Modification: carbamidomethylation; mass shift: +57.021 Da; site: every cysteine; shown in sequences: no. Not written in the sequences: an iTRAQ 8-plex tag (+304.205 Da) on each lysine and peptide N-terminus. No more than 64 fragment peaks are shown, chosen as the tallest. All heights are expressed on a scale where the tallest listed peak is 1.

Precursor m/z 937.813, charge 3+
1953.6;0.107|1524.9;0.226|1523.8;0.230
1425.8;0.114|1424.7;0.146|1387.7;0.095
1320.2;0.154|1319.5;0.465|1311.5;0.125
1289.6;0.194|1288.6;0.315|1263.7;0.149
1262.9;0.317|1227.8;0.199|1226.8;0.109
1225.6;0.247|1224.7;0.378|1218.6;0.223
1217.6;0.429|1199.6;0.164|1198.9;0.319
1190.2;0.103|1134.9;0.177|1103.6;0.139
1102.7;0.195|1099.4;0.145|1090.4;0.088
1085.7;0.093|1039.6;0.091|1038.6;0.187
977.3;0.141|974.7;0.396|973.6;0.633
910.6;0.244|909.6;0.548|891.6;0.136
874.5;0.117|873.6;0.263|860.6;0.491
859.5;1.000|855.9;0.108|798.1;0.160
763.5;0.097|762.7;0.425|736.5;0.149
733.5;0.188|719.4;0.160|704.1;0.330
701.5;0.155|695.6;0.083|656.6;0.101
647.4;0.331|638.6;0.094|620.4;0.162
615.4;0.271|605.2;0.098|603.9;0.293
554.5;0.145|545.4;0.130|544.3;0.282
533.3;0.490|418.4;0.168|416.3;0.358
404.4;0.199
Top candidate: VSNGAGTM[Oxidation]SVSLVADENPFAQGALR (near certain, 99%)
Mods: oxidation on M8
Elemental formula: C112[13C]7H195N34[15N]O41S
Order not shown by the fragments: S2-A5, G6-T7, S9-V10, P18-F19, G22-A23
Ions assigned:
b1	404.4
y4	416.3
y5	544.3
y5 iso1	545.4
y6	615.4
b11++	656.6
b12-H2O++	704.1
b5	733.5
b13++	762.7
b14++	798.1
b15++	855.9
y8	859.5
y8 iso1	860.6
b7	891.6
y9	973.6
y9 iso1	974.7
b17++	977.3
b8	1038.6
b8 iso1	1039.6
b19++	1099.4
y10	1102.7
y10 iso1	1103.6
b20++	1134.9
b21++	1198.9
y11-H2O	1199.6
y11	1217.6
y11 iso1	1218.6
b10	1224.7
b10 iso1	1225.6
b23++	1262.9
y12	1288.6
y12 iso1	1289.6
b24++	1319.5
y13	1387.7
b12	1424.7
b12 iso1	1425.8
b13	1523.8
b13 iso1	1524.9

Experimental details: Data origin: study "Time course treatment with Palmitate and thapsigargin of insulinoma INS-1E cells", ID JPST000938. Species sampled: Rattus rattus. Recorded for this sample: material: INS-1E insulinoma cells; strain: INS-1E. Enzyme: trypsin. Fragmentation: CID; instrument: LTQ Orbitrap Velos. Fragments were measured at unit resolution, so match them within 0.5 m/z.